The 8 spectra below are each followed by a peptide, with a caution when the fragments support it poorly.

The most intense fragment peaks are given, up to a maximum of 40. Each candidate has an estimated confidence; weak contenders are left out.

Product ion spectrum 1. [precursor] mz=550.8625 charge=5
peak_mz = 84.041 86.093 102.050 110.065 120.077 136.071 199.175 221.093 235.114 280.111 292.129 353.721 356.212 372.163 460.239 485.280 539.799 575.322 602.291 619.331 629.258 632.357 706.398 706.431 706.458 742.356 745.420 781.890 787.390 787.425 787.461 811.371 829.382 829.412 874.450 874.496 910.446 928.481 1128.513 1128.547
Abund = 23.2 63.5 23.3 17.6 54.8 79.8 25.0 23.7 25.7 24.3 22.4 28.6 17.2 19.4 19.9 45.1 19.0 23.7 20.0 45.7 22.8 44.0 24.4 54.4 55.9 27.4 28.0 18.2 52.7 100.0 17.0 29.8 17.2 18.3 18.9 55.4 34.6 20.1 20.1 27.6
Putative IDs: {"AYHEQLSVAEITNAC(cam)FEPANQMVK": "probable, 90%"}
Modified residues: carbamidomethylation on C15; Chemical formula: C119H184N32O39S2; Calculated mass: 2749.2840 Da; Bonds covered: 7 of 23; Residues whose order the peaks leave open: A1-H3, E4-Q5, V8-E10, I11-E17, P18-A19, N20-K24
Identified fragments: 619.33 = y5, 787.43 = y7, 372.16 = b3, 629.26 = b5, 742.36 = b6, 829.38 = b7, 1128.55 = b10, 602.29 = y5-NH3, 811.37 = b7-H2O, 910.45 = b8-H2O

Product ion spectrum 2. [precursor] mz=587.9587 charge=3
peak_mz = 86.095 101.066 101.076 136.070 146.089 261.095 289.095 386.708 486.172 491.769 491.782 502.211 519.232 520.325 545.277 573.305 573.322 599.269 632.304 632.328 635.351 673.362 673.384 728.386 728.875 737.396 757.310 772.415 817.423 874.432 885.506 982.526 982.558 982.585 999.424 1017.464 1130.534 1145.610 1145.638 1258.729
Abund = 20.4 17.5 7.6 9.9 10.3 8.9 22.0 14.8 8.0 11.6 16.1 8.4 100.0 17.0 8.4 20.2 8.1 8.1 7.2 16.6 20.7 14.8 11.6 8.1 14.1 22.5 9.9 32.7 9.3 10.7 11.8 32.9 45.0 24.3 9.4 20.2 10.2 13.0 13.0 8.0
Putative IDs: {"VWQC(cam)GGSLEIIPC(cam)SR": "probable, 90%"}
Modified residues: carbamidomethylation on C4 and carbamidomethylation on C13; Chemical formula: C75H120N22O23S2; Calculated mass: 1760.8338 Da; Bonds covered: 4 of 14; Protein: Polypeptide N-acetylgalactosaminyltransferase 2 (GALNT2, Q10471); Taxon: Homo sapiens; Residues whose order the peaks leave open: V1-L8, P12-R15
Identified fragments: 519.23 = y4, 632.33 = y5, 874.43 = y7, 1017.46 = b9, 1130.53 = b10, 502.21 = y4-NH3, 728.39 = y6-NH3, 757.31 = b7-H2O, 999.42 = b9-H2O, 86.10 = imm L/I

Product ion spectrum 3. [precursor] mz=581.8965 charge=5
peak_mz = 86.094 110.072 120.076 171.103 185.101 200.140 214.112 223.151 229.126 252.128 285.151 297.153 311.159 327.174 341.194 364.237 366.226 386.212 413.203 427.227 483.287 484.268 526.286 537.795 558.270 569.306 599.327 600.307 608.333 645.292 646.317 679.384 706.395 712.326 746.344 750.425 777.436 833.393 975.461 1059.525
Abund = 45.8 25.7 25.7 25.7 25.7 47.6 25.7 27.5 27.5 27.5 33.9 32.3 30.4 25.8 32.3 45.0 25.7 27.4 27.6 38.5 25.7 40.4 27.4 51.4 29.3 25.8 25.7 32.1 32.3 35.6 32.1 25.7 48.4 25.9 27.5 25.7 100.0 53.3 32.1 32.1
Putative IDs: {"HLLPTSGAAATAAAAAAAAAAVTAASTSYYGR": "probable, 90%"}
Modified residues: none; Chemical formula: C126H201N37O42; Calculated mass: 2904.4730 Da; Bonds covered: 8 of 31; Protein: RNA-binding protein 4 (RBM4, Q9BWF3); Taxon: Homo sapiens; Residues whose order the peaks leave open: H1-L3, P4-G7, A9-T23, Y29-R32
Identified fragments: 558.27 = y4, 645.29 = y5, 746.34 = y6, 833.39 = y7, 975.46 = y9, 364.24 = b3, 706.40 = b7, 777.44 = b8, 608.33 = b14-H2O^2+, 679.38 = b16-H2O^2+, 86.09 = imm L/I, 110.07 = imm H

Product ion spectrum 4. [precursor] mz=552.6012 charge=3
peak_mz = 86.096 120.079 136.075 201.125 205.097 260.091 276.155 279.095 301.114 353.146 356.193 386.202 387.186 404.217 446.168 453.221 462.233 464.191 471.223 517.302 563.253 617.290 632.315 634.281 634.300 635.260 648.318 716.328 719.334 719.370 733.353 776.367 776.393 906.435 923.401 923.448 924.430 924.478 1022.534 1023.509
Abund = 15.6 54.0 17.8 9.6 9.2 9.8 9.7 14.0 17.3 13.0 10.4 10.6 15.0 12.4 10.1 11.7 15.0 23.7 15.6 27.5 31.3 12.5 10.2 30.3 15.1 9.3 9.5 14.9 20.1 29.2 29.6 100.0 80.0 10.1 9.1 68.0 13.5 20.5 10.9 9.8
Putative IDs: {"YDGQVAVFGSDLQEK": "secure, 99%"}
Modified residues: none; Chemical formula: C73H110N18O26; Calculated mass: 1654.7839 Da; Bonds covered: 10 of 14; Protein: Ubiquitin-like modifier-activating enzyme 1 (UBA1, P22314); Taxon: Homo sapiens; Residues whose order the peaks leave open: Y1-D2, G3-V5, E14-K15
Identified fragments: 276.16 = y2, 404.22 = y3, 517.30 = y4, 632.32 = y5, 719.37 = y6, 776.37 = y7, 923.45 = y8, 462.23 = y8^2+, 1022.53 = y9, 279.10 = b2, 563.25 = b5, 634.28 = b6, 733.35 = b7, 386.20 = y3-H2O, 387.19 = y3-NH3, 906.44 = y8-NH3, 453.22 = y8-H2O^2+, 446.17 = b4-H2O, 716.33 = b7-NH3, 205.10 = FG internal, 301.11 = DGQ internal, 356.19 = GQVA internal, 86.10 = imm L/I, 120.08 = imm F, 136.08 = imm Y

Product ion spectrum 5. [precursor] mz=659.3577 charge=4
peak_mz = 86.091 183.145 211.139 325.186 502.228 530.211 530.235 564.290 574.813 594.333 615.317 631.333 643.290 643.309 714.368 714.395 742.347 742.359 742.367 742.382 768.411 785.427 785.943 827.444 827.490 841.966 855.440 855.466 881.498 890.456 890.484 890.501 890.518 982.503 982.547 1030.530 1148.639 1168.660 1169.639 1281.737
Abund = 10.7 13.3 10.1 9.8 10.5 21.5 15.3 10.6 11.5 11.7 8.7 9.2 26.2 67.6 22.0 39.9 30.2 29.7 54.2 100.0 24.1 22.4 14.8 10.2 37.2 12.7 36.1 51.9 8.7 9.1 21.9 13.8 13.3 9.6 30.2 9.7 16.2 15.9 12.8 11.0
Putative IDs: {"RDEELVLPINSSLSVTLHQDQLK": "secure, 99%"}
Modified residues: none; Chemical formula: C114H192N32O39; Calculated mass: 2633.4024 Da; Bonds covered: 12 of 22; Protein: Diphosphomevalonate decarboxylase (MVD, P53602); Taxon: Homo sapiens; Residues whose order the peaks leave open: R1-E4, N10-S12, S14-V15, Q19-K23
Identified fragments: 631.33 = y5, 768.41 = y6, 881.50 = y7, 982.55 = y8, 1168.66 = y10, 1281.74 = y11, 785.43 = y14^2+, 841.97 = y15^2+, 890.48 = y16^2+, 530.21 = b4, 643.31 = b5, 742.37 = b6, 855.47 = b7, 502.23 = a4, 615.32 = a5

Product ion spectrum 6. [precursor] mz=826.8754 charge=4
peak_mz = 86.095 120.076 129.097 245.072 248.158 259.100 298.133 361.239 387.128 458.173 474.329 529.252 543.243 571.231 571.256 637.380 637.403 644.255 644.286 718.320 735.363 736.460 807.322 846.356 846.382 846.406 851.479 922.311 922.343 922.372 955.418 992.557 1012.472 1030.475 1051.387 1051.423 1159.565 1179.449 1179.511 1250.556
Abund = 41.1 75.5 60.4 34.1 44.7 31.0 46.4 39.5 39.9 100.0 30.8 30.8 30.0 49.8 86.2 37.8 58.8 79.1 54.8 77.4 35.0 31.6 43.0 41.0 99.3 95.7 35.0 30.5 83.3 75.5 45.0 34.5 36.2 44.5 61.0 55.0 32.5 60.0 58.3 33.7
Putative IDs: {"C(cam)PEALFQPC(cam)FLGMESC(cam)GIHETTFNSIMK": "uncertain, 60%", "something unlisted": "uncertain, 40%"}
Identified fragments: 387.13 = b3, 458.17 = b4, 571.26 = b5, 718.32 = b6, 846.38 = b7, 1250.56 = b10, 86.10 = imm L/I

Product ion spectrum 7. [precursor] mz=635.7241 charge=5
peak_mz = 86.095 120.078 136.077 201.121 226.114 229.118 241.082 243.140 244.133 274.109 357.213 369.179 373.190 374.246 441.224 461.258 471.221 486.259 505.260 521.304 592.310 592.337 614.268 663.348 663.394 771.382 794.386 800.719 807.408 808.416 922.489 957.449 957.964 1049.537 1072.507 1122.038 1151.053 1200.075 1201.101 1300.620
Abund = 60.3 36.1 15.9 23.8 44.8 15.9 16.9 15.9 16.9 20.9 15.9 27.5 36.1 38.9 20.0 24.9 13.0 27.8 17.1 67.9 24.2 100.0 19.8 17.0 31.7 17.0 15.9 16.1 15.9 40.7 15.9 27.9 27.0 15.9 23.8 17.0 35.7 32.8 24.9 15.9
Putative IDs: {"VGTDLLEEEITKFEEHVQSVDIAAFNKI": "probable, 90%"}
Modified residues: none; Chemical formula: C142H224N34O48; Calculated mass: 3173.6132 Da; Bonds covered: 7 of 27; Protein: Elongation factor 1-delta (EEF1D, P29692); Taxon: Homo sapiens; Residues whose order the peaks leave open: V1-L5, L6-Q18, S19-D21, N26-I28
Identified fragments: 374.25 = y3, 521.30 = y4, 592.34 = y5, 663.39 = y6, 486.26 = b5, 1049.54 = b18^2+, 1200.08 = b21^2+, 357.21 = y3-NH3, 794.39 = b14-NH3^2+, 229.12 = DL internal, 86.10 = imm L/I, 120.08 = imm F

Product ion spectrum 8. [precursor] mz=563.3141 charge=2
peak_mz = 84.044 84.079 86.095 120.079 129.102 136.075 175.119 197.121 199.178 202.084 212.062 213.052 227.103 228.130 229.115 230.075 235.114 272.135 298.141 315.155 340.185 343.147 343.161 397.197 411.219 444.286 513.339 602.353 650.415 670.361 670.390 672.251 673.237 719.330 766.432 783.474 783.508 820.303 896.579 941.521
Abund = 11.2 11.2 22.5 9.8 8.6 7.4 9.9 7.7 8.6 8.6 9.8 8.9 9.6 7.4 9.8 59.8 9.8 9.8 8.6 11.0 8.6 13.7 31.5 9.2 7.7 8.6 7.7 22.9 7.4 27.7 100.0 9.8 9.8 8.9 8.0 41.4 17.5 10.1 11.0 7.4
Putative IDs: {"DNILPELGVR": "secure, 99%"}
Modified residues: none; Chemical formula: C49H84N14O16; Calculated mass: 1124.6190 Da; Bonds covered: 5 of 9; Protein: Cysteine--tRNA ligase, cytoplasmic (CARS1, P49589); Taxon: Homo sapiens; Residues whose order the peaks leave open: D1-N2, P5-E6, L7-V9
Identified fragments: 175.12 = y1, 444.29 = y4, 670.39 = y6, 783.47 = y7, 230.08 = b2, 343.16 = b3, 766.43 = y7-NH3, 212.06 = b2-H2O, 213.05 = b2-NH3, 202.08 = a2, 227.10 = PE internal, 340.19 = LPE internal, 84.04 = imm E-H2O, 86.10 = imm L/I

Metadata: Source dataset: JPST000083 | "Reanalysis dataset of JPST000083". The sample derives from Homo sapiens. Proteins were subjected to digestion with trypsin. For these measurements the instrument was TripleTOF 5600.